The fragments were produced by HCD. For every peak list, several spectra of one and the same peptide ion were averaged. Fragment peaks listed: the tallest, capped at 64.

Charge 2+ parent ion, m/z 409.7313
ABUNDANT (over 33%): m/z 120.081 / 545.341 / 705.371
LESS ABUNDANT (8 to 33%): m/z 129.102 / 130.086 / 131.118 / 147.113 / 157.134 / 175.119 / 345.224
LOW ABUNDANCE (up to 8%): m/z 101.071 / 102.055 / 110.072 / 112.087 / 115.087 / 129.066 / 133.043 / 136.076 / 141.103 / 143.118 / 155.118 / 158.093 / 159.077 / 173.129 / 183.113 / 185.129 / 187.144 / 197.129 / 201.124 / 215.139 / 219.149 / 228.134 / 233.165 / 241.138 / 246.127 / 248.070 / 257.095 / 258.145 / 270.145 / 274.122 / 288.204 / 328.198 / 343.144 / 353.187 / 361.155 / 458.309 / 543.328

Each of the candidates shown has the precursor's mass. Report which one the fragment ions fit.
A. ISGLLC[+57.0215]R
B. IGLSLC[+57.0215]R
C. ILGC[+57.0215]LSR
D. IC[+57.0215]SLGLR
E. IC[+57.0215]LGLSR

D, IC[+57.0215]SLGLR. Matched b and y ion counts: 5 for A, 3 for B, 3 for C, 9 for D and 5 for E.

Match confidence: near certain
Peak labels: y1 = 175.119, y2 = 288.204, y3 = 345.224, y4 = 458.309, y5 = 545.341, y6 = 705.371, y6^2+ = 353.187, b2 = 274.122, b3 = 361.155, y1-NH3 = 158.093, y3-NH3 = 328.198, b3-H2O = 343.144, a2 = 246.127, internal SLG = 258.145, imm(R-NH3) = 112.087, imm(C(cam)) = 133.043